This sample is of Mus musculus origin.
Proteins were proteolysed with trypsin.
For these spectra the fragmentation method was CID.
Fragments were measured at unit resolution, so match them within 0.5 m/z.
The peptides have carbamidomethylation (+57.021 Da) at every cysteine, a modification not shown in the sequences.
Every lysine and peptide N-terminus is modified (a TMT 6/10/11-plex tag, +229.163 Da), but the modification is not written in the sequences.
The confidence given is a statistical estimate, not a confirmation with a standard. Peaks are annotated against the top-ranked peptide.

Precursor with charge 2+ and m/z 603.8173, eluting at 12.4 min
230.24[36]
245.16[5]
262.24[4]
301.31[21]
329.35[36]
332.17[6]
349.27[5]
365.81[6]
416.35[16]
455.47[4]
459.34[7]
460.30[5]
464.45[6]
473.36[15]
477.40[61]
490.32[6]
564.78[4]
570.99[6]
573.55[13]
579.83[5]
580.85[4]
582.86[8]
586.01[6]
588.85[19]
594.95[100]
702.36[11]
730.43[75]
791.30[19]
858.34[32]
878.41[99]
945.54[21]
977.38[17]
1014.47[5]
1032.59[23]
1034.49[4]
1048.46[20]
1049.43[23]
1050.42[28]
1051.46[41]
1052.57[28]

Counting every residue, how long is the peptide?
Length: 9 residues.

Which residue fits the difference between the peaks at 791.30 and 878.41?
Spacing 87.11 -> serine (S), residue mass 87.03.

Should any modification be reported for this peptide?
No reportable modification.

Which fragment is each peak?
y2	262.24
y3	349.27
y4	477.40
y7	791.30
y8	878.41
b1	329.35
b2	416.35
b3	473.36
b5	730.43
b7	945.54
b8	1032.59
y2-NH3	245.16
y3-NH3	332.17
y4-H2O	459.34
y4-H2O 2+	230.24
b3-H2O	455.47
b8-H2O	1014.47
a1	301.31
parent-H2O 2+	594.95

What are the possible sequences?
VSGQEQSSR, 99%

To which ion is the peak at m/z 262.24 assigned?
The signal at m/z 262.24 corresponds to y2, namely the last 2 residues (SR), charge 1+.

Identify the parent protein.
Protein angel homolog 2 (Angel2, Q8K1C0), residues 379 to 387.

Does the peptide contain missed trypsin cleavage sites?
None were missed.

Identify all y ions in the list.
y2, y3, y4, y7 and y8.